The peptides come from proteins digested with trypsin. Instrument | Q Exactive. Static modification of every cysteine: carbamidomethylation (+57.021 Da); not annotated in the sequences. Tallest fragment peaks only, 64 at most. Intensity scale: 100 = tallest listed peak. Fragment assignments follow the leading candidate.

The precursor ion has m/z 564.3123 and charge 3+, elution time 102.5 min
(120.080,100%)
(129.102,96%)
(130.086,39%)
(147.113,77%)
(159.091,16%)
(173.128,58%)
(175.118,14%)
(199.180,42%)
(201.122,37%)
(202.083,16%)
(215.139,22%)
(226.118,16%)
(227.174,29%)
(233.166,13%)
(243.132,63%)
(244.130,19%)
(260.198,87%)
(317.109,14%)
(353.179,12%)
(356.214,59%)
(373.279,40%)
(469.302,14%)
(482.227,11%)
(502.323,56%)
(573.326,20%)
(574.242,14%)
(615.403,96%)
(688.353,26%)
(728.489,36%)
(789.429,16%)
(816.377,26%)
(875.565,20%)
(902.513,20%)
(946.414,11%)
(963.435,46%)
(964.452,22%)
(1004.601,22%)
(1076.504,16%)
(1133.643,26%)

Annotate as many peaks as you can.
m/z 147.11: y1 +K
m/z 260.20: y2 +L
m/z 373.28: y3 +I
m/z 502.32: y4 +E
m/z 615.40: y5 +L
m/z 728.49: y6 +I
m/z 875.57: y7 +F
m/z 1004.60: y8 +E
m/z 1133.64: y9 +E
m/z 789.43: y13^2+
m/z 201.12: b2 +LS
m/z 816.38: b7
m/z 963.44: b8 +F
m/z 482.23: b8^2+
m/z 129.10: y1-H2O
m/z 130.09: y1-NH3
m/z 946.41: b8-NH3
m/z 173.13: a2
m/z 199.18: internal IL-CO
m/z 202.08: internal SN
m/z 215.14: internal LE-CO
m/z 227.17: internal IL
m/z 243.13: internal LE
m/z 244.13: internal DK
m/z 317.11: internal SND
m/z 469.30: internal ILEI
m/z 120.08: immonium F

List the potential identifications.
LSNDKEEFILEILK - 99%

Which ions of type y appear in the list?
y1, y2, y3, y4, y5, y6, y7, y8, y9 and y13.